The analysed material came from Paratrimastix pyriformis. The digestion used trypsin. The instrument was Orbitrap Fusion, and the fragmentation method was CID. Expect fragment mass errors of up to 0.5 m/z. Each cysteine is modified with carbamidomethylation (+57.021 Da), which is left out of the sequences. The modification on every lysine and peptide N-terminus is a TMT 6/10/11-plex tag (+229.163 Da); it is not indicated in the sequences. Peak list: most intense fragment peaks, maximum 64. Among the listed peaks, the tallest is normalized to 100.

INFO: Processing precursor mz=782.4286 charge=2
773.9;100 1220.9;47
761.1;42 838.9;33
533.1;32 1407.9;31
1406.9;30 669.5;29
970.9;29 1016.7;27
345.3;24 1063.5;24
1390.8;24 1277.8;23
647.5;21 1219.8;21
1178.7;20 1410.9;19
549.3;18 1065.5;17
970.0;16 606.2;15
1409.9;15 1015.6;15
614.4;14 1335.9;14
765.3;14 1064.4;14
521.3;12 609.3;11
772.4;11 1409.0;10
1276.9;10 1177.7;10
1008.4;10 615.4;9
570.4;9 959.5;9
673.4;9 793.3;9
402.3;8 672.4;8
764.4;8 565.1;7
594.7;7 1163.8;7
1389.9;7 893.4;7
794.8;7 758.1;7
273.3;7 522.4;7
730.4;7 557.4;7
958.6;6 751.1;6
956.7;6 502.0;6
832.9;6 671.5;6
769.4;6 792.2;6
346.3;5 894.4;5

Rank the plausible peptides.
#1 DGFGWTNGLVLR (0.99)

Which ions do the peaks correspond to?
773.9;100[n/a] 1220.9;47[n/a]
761.1;42[n/a] 838.9;33[n/a]
533.1;32[n/a] 1407.9;31[n/a]
1406.9;30[n/a] 669.5;29[n/a]
970.9;29[n/a] 1016.7;27[n/a]
345.3;24[b1] 1063.5;24[n/a]
1390.8;24[n/a] 1277.8;23[n/a]
647.5;21[n/a] 1219.8;21[y11]
1178.7;20[n/a] 1410.9;19[n/a]
549.3;18[b3] 1065.5;17[n/a]
970.0;16[n/a] 606.2;15[b4]
1409.9;15[n/a] 1015.6;15[y9]
614.4;14[n/a] 1335.9;14[n/a]
765.3;14[n/a] 1064.4;14[n/a]
521.3;12[a3] 609.3;11[n/a]
772.4;11[y7] 1409.0;10[n/a]
1276.9;10[b10] 1177.7;10[b9]
1008.4;10[n/a] 615.4;9[n/a]
570.4;9[n/a] 959.5;9[n/a]
673.4;9[n/a] 793.3;9[n/a]
402.3;8[b2] 672.4;8[n/a]
764.4;8[a5] 565.1;7[n/a]
594.7;7[n/a] 1163.8;7[n/a]
1389.9;7[b11] 893.4;7[b6]
794.8;7[n/a] 758.1;7[n/a]
273.3;7[n/a] 522.4;7[n/a]
730.4;7[n/a] 557.4;7[y5]
958.6;6[y8] 751.1;6[n/a]
956.7;6[n/a] 502.0;6[n/a]
832.9;6[n/a] 671.5;6[y6]
769.4;6[n/a] 792.2;6[b5]
346.3;5[n/a] 894.4;5[n/a]